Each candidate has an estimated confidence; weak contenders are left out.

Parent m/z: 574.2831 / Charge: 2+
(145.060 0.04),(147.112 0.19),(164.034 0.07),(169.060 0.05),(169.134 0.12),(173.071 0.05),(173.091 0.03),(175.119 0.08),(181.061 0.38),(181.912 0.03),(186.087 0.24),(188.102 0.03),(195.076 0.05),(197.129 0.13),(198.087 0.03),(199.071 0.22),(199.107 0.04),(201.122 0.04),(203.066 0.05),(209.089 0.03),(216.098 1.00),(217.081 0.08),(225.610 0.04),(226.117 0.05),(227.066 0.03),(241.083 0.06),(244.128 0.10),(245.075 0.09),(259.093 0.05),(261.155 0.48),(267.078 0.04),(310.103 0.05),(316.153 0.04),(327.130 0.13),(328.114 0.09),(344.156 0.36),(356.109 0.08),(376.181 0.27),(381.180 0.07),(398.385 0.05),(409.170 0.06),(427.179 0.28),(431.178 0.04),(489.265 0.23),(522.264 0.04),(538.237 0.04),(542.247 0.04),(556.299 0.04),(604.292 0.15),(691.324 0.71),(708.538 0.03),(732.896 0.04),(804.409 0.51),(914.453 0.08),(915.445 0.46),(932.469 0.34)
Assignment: SQQLSDLDNK
ID confidence: firm
Alternative assignments: none
Molecular formula: C46H78N14O20; Calculated mass: 1146.5517 Da; Intensity explained: 67%; Protein: Nuclear anchorage protein 1 (anc-1, Q9N4M4); Protein's organism: Caenorhabditis elegans; Measured neutral mass: 1146.552 Da; Order not fixed by the main ion series: S1-Q2
Peak annotations: 147.112 y1 | 188.102 a2 | 198.087 b2-H2O | 199.071 b2-NH3 | 201.122 internal LS | 203.066 internal SD | 216.098 b2 | 244.128 y2-NH3 | 261.155 y2 | 316.153 internal LSD | 327.130 b3-NH3 | 344.156 b3 | 376.181 y3 | 431.178 internal SDLD | 489.265 y4 | 604.292 y5 | 691.324 y6 | 804.409 y7 | 914.453 y8-H2O | 915.445 y8-NH3 | 932.469 y8

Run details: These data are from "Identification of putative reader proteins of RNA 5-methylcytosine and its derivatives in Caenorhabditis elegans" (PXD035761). Sample from Caenorhabditis elegans. Sample conditions: material: whole worm lysate, RNA bait pulldown; time: gravid adult; medium: NGM plates with E. coli HB101. Enzyme: trypsin. Instrument used: Q Exactive. Fragments with a clear isotope pattern were recalculated as singly charged ions.